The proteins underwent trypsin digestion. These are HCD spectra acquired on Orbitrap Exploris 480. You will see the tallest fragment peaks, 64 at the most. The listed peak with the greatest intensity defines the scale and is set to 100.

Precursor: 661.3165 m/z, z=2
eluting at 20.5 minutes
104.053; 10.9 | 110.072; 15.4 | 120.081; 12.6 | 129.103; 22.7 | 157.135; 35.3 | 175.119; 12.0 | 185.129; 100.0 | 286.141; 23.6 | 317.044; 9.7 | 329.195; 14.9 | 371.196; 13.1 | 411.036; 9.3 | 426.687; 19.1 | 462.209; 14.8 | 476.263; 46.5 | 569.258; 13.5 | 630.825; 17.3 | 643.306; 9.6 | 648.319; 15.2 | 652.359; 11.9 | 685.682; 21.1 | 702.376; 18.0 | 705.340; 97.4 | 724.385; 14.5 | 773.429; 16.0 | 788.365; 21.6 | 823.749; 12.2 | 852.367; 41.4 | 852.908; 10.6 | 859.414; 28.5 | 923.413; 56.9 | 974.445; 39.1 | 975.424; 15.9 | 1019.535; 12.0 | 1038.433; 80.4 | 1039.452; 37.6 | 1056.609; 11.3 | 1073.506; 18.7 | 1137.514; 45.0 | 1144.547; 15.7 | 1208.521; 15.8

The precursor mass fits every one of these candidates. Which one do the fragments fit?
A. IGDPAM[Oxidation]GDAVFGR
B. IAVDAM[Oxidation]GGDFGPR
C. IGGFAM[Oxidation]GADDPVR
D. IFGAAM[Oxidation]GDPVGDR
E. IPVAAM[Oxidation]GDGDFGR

B, peptide IAVDAM[Oxidation]GGDFGPR.

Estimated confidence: very strong, 99%
Fragment ions: 104.053: imm. M, 120.081: imm. F, 157.135: a2, 175.119: y1, 185.129: b2, 286.141: internal-AVD, 329.195: y3, 426.687: y8++, 462.209: y9++, 476.263: y4, 569.258: y11++, 648.319: y6, 705.340: y7, 852.367: y8, 859.414: y9-CH4SO, 923.413: y9, 975.424: b10-H2O, 1038.433: y10, 1073.506: y11-CH4SO, 1137.514: y11, 1144.547: y12-CH4SO, 1208.521: y12